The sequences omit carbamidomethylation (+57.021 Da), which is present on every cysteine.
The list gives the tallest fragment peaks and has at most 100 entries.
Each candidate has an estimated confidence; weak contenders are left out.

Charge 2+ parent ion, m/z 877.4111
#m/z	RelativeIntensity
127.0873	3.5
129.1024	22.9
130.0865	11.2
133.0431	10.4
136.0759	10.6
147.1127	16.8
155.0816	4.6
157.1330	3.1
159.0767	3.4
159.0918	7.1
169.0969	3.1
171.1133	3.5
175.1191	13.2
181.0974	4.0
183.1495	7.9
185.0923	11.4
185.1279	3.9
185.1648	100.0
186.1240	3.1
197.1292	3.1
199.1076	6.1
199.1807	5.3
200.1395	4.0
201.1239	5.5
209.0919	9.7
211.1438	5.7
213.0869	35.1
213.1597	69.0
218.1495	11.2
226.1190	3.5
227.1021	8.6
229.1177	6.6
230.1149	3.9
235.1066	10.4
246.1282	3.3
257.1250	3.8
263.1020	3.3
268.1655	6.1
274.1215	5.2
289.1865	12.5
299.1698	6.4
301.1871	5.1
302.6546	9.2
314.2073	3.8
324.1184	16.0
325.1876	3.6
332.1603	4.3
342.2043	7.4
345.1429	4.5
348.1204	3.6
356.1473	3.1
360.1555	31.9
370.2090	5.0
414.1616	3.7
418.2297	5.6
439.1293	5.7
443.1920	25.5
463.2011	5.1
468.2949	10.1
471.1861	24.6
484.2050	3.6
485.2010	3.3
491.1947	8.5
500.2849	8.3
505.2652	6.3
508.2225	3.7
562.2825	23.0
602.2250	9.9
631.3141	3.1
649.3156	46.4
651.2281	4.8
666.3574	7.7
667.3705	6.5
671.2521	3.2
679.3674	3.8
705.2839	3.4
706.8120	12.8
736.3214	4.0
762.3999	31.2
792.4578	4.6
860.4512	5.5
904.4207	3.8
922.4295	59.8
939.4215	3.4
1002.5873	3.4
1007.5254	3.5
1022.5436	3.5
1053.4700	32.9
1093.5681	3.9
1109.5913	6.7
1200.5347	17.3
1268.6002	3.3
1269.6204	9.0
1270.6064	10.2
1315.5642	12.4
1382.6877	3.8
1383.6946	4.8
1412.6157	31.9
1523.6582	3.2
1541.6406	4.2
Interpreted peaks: y1 +K (147.11), y2 +A (218.15), y3 +A (289.19), y4 +E (418.23), y5 +S (505.27), y6 +G (562.28), y7 +S (649.32), y8 +L (762.40), y9 +C (922.43), y10 +M (1053.47), y11 +F (1200.53), y12 +D (1315.56), y13 +P (1412.62), y13 2+ (706.81), b2 +LV (213.16), b3 +E (342.20), y1-H2O (129.10), y1-NH3 (130.09), y2-H2O (200.14), y2-NH3 (201.12), y9-H2O (904.42), y14-H2O (1523.66), a2 (185.16), a3 (314.21), internal-PD-CO (185.09), internal-EP-CO (199.11), internal-EP-H2O (209.09), internal-PD (213.09), internal-EP (227.10), internal-VE (229.12), internal-DF-CO (235.11), internal-CL-CO (246.13), internal-DF (263.10), internal-CL (274.12), internal-GSEA (345.14), internal-PDF (360.16), internal-PDFM (491.19), internal-PDFMC (651.23), immonium C(cam) (133.04)
Candidate sequences:
1) LVEPDFMCLSGSEAAK	99%
Modified residues: only the fixed ones; Precursor error: +0.8 ppm; Backbone bonds with an ion: 14 of 15; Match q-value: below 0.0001; Protein match: tRNA (cytosine(34)-C(5))-methyltransferase (EmuJ_000210000, A0A087W1D2); Species: Echinococcus multilocularis; Order taken from the database: L1-V2

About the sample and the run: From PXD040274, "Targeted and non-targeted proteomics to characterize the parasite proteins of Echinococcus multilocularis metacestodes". Biological source: Echinococcus multilocularis. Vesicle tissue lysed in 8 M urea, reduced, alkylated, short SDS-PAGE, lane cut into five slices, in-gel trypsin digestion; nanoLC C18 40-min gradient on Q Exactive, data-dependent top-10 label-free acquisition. Enzymatic digestion was performed using trypsin. MS/MS fragmentation: HCD.